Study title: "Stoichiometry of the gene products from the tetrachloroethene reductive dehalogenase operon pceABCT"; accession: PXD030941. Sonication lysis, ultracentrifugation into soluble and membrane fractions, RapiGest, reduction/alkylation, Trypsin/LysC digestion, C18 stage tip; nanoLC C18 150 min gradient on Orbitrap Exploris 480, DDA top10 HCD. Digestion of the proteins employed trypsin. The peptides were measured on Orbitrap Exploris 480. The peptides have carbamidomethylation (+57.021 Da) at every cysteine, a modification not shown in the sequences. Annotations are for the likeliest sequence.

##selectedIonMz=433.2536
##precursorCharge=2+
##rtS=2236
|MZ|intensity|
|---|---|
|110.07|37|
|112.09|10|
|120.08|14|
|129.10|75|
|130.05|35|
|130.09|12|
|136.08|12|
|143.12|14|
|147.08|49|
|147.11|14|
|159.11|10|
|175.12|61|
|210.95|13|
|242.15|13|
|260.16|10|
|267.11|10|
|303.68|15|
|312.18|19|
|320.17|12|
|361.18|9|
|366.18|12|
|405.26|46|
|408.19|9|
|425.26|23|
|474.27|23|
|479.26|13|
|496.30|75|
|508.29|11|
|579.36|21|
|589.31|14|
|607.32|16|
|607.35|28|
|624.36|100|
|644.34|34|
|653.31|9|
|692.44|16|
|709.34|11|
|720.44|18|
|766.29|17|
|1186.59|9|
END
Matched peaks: 175.12 y1 +R, 312.18 y2 +H, 425.26 y3 +I, 496.30 y4 +A, 624.36 y5 +Q, 242.15 b3 +AGI, 110.07 immonium H, 112.09 immonium R-17
Ranking: {"AGIQAIHR": 0.99}
Modifications: none; Molecular formula: C37H64N14O10; Precursor mass error: -0.4 ppm; Backbone bonds with an ion: 5 of 7; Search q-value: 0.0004